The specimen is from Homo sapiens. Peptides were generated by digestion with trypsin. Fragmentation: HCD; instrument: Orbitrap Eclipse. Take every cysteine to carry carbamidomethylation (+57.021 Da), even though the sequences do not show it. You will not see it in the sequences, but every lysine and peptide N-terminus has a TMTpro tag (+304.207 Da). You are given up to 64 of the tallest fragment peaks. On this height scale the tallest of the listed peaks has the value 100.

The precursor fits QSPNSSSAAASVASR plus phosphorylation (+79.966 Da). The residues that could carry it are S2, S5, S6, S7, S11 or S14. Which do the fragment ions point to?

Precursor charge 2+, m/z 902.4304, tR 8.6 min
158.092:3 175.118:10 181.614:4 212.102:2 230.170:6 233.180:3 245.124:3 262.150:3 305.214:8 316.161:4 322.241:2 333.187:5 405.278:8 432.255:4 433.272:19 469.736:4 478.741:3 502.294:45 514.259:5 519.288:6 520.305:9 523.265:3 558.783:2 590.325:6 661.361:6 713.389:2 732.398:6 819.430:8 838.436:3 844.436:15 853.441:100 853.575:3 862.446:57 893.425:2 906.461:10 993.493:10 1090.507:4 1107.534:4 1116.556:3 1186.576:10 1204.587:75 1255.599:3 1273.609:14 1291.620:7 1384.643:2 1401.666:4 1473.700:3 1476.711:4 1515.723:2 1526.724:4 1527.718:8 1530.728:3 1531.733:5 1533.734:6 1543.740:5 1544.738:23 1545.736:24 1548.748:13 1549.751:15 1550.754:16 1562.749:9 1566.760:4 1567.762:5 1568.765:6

What is seen for y11+ at 993.493, y12+ at 1107.534 and y13+ at 1204.587 fits S2 and does not fit S5. ion(s): y10+ at 906.461, y11+ at 993.493 and y13+ at 1204.587 | fits: S2 | does not fit: S6. On the basis of y10+ at 906.461, y11+ at 993.493 and y13+ at 1204.587, the site that fits is S2, not S7. Site = S2; peptide = QS[+79.9663]PNSSSAAASVASR.

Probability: 0.99
Annotation: 158.09 -> y1-NH3+, 175.12 -> y1+, 212.10 -> int(PN), 245.12 -> y2-NH3+, 262.15 -> y2+, 305.21 -> intact tag, 316.16 -> y3-NH3+, 333.19 -> y3+, 405.28 -> a1+, 432.26 -> y4+, 433.27 -> b1+, 502.29 -> b2-H3PO4+, 519.29 -> y5+, 590.33 -> y6+, 661.36 -> y7+, 713.39 -> b4-H3PO4+, 732.40 -> y8+, 819.43 -> y9+, 853.44 -> parent-H3PO4++, 893.43 -> parent-H2O++, 906.46 -> y10+, 993.49 -> y11+, 1090.51 -> y12-NH3+, 1107.53 -> y12+, 1116.56 -> b9-H3PO4+, 1186.58 -> y13-H2O+, 1204.59 -> y13+, 1273.61 -> y14-H3PO4+